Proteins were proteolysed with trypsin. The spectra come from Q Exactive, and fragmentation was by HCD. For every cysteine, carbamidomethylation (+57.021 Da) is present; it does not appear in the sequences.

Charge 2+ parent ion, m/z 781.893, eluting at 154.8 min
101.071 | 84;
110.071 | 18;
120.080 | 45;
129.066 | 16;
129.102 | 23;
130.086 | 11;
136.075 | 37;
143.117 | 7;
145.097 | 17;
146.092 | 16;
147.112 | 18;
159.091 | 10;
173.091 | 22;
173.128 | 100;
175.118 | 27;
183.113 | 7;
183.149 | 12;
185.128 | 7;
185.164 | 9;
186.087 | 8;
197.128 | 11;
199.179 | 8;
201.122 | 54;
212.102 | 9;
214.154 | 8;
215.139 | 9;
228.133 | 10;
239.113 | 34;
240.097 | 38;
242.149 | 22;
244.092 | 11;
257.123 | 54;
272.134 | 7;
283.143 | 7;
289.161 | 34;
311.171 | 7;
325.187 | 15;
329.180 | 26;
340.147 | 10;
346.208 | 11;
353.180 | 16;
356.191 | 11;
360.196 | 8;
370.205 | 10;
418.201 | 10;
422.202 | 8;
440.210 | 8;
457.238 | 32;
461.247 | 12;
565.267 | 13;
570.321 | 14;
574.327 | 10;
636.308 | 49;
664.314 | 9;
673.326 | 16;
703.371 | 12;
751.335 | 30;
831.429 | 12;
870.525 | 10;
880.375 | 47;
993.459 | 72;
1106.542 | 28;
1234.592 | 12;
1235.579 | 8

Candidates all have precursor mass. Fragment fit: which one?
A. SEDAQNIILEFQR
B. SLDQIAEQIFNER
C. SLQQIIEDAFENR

C

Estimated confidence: almost certain, 99%
Annotated peaks:
y1 +R 175.118
y2 +N 289.161
y3 +E 418.201
y4 +F 565.267
y5 +A 636.308
y6 +D 751.335
y7 +E 880.375
y8 +I 993.459
y9 +I 1106.542
y10 +Q 1234.592
b2 +SL 201.122
b3 +Q 329.180
b4 +Q 457.238
b5 +I 570.321
y2-NH3 272.134
y11-NH3²⁺ 673.326
b2-H2O 183.113
b3-H2O 311.171
b4-NH3 440.210
a2 173.128
int(LQ-CO) 214.154
int(LQ) 242.149
int(EN) 244.092
int(QQ) 257.123
int(LQQ) 370.205
immonium Q 101.071
immonium F 120.080